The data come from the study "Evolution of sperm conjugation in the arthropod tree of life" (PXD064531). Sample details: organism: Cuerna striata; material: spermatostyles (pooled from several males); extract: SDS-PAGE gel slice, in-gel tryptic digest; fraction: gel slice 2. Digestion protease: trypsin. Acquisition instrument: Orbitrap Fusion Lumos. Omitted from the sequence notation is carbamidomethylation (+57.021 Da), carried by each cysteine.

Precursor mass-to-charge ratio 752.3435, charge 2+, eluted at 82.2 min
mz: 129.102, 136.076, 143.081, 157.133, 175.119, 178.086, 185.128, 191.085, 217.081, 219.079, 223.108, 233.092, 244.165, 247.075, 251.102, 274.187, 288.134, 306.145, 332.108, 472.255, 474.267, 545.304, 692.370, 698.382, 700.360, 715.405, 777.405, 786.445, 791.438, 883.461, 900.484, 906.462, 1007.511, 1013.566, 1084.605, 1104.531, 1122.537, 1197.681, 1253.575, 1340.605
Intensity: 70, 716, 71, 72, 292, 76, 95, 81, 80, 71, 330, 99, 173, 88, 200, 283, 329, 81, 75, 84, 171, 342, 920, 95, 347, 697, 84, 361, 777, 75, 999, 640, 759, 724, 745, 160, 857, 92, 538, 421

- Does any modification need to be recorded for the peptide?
  No, none to report.

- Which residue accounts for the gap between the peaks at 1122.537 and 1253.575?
  The spacing of 131.038 matches methionine (M), whose residue mass is 131.040.

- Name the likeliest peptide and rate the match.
  YSMDTDVFAAEVR
Conf.: confident, 99%

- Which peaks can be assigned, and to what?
  692.37: y6; 1122.54: y10; 791.44: y7; 1007.51: y9; 136.08: imm Y; 906.46: y8; 1253.58: y11; 1340.61: y12; 545.30: y5; 223.11: a2; 175.12: y1; 274.19: y2; 251.10: b2; 474.27: y4; 1104.53: y10-18; 233.09: b2-18; 247.08: internal MD; 191.09: internal SM-28; 217.08: internal DT; 332.11: internal DTD; 219.08: internal SM; 143.08: internal AA
Probable second peptide in the scan: GTFLAINAPTTQLR [z=2] - 306.15: b3; 715.41: y6; 786.45: y7; 900.48: y8; 1013.57: y9; 1084.61: y10